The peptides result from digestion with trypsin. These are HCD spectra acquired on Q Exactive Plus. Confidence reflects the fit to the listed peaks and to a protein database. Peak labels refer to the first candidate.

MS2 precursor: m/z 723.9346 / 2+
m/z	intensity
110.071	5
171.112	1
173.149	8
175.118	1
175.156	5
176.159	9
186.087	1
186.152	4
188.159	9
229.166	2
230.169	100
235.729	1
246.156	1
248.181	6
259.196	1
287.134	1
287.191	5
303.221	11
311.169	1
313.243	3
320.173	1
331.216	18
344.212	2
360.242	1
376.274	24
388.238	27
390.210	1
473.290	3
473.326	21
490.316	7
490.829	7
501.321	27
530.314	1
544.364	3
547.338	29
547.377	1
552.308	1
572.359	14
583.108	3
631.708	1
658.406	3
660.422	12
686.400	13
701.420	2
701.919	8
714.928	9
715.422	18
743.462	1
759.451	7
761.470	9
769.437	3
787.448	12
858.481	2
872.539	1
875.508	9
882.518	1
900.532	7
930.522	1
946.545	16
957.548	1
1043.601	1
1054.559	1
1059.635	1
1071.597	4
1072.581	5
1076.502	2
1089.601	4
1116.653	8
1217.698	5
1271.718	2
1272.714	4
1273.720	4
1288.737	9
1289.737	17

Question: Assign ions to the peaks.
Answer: 376.274 [y1 +K(tmt)] | 490.316 [y2 +N] | 547.338 [y3 +G] | 660.422 [y4 +L] | 761.470 [y5 +T] | 875.508 [y6 +N] | 946.545 [y7 +A] | 1059.635 [y8 +I] | 530.314 [y8(2+)] | 1116.653 [y9 +G] | 331.216 [b1 +(tmt)-T] | 388.238 [b2 +G] | 501.321 [b3 +I] | 572.359 [b4 +A] | 686.400 [b5 +N] | 787.448 [b6 +T] | 900.532 [b7 +L] | 957.548 [b8 +G] | 1071.597 [b9 +N] | 473.290 [y2-NH3] | 743.462 [y5-H2O] | 858.481 [y6-NH3] | 769.437 [b6-H2O] | 882.518 [b7-H2O] | 1054.559 [b9-NH3] | 303.221 [a1] | 360.242 [a2] | 473.326 [a3] | 544.364 [a4] | 658.406 [a5] | 759.451 [a6] | 872.539 [a7] | 1043.601 [a9] | 714.928 [precursor-H2O(2+)] | 715.422 [precursor-NH3(2+)] | 171.112 [internal GI] | 186.087 [internal AN] | 287.134 [internal ANT] | 230.169 [intact tag]

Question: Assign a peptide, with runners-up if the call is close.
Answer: (tmt)-TGIANTLGNK(tmt) (firm, 99%)